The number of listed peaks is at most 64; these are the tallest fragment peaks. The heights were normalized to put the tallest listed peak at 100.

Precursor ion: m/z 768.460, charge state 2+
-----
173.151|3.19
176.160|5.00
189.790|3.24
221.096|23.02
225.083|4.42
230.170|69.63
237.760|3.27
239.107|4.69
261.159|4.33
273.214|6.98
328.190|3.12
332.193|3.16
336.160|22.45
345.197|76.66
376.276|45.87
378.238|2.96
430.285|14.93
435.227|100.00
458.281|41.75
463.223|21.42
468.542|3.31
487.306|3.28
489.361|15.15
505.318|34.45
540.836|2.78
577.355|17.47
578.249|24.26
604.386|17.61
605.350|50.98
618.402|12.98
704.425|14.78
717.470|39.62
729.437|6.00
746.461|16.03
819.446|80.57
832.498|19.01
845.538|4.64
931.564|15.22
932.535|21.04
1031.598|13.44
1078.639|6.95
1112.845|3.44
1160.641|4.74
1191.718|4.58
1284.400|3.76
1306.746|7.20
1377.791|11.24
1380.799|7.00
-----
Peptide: [TMT6plex]-DLFVDLVEK[TMT6plex] (confidence 0.99)
Modified residues: a TMT 6/10/11-plex tag on the N-terminus and a TMT 6/10/11-plex tag on K9 | Formula: C66[13C]8H120N12[15N]2O20 | Theoretical neutral mass: 1534.9012 Da | Intensity explained: 65% | Precursor neutral mass: 1534.905 Da
Peak labels:
- 819.446: b5+
- 345.197: b1+
- 230.170: tag ion
- 605.350: b3+
- 376.276: y1+
- 458.281: b2+
- 717.470: y4+
- 505.318: y2+
- 932.535: b6+
- 832.498: y5+
- 604.386: y3+
- 577.355: a3+
- 931.564: y6+
- 430.285: a2+
- 704.425: b4+
- 1031.598: b7+
- 1078.639: y7+
- 1160.641: b8+
- 1191.718: y8+
- 261.159: LF internal
- 487.306: y2-H2O+

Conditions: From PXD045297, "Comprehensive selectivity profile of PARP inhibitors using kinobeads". The sample was obtained from Homo sapiens. The sample: material: lysate mix of HEK293, K-562, HepG2 cells and placenta; method: kinobeads pull-down, TMT labelled. The peptides result from digestion with trypsin.